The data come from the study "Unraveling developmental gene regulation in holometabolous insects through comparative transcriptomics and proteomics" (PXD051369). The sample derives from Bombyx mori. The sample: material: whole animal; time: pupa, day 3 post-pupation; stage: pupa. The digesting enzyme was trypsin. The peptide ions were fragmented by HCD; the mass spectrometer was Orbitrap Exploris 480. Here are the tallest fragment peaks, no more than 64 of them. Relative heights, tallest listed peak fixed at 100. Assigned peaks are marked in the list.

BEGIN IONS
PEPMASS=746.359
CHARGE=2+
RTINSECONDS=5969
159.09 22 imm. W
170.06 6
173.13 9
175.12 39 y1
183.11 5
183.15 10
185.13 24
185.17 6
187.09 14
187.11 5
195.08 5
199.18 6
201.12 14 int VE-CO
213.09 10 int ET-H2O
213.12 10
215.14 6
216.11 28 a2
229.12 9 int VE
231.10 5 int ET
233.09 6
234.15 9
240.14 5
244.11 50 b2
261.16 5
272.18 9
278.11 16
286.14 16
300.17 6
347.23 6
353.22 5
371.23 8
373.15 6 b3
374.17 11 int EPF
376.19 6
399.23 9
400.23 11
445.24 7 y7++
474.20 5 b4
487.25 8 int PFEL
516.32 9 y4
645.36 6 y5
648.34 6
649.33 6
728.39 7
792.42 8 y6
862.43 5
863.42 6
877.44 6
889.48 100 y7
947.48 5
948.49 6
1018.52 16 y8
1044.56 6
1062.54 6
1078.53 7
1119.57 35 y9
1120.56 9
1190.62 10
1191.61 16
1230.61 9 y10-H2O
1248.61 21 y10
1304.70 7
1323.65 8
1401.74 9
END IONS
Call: GWETEPFELVER
Estimated confidence: very high
Modifications: none
Share of listed intensity explained: 55%
Bond coverage: 8 of 11
Source protein: Peptidase M20 dimerisation domain-containing protein (A0A8R2APB7)
Position in protein: 159-170
Species: Bombyx mori
Order not shown by the fragments: G1-W2, L9-E11